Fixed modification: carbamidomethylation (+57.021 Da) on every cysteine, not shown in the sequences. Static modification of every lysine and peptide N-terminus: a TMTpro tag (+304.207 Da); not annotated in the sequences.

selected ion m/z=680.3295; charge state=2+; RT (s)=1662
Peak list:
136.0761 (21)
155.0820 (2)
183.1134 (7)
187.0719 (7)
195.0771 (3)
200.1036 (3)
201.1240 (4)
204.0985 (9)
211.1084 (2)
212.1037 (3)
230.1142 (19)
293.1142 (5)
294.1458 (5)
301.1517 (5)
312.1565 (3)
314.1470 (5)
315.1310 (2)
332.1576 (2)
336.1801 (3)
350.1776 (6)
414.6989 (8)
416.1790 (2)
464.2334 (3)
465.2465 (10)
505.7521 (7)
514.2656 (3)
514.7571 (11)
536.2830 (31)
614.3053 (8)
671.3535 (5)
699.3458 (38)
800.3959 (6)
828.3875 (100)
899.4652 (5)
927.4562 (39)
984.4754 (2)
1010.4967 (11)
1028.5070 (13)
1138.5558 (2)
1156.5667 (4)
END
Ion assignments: 136.0761 (immonium Y); 183.1134 (int VT-H2O); 187.0719 (y2-NH3); 200.1036 (int QA); 201.1240 (int VT); 204.0985 (y2); 212.1037 (int TQ-H2O); 230.1142 (int TQ); 293.1142 (int YE); 301.1517 (int TQA); 314.1470 (y3-H2O); 315.1310 (y3-NH3); 332.1576 (y3); 416.1790 (y4-NH3); 465.2465 (b1); 514.2656 (y5-H2O); 536.2830 (b2); 671.3535 (a3); 699.3458 (b3); 800.3959 (a4); 828.3875 (b4); 899.4652 (a5); 927.4562 (b5); 1010.4967 (b6-H2O); 1028.5070 (b6); 1138.5558 (b7-H2O); 1156.5667 (b7)
Hits:
1) CAYEVTQAN, confident, 99%
Mods: only the fixed ones
Calculated monoisotopic mass: 1358.6461 Da
Precursor mass error: -1.2 ppm
Source protein: Syntaxin-binding protein 1 (Stxbp1, O08599)
Measured neutral mass: 1358.644 Da

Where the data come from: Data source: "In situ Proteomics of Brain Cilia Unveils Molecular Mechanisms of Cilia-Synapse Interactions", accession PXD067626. The biological material was derived from Mus musculus. The sample: extract: streptavidin-enriched biotinylated proteins; fraction: fraction 2. Proteins were proteolysed with trypsin. Fragmentation = HCD.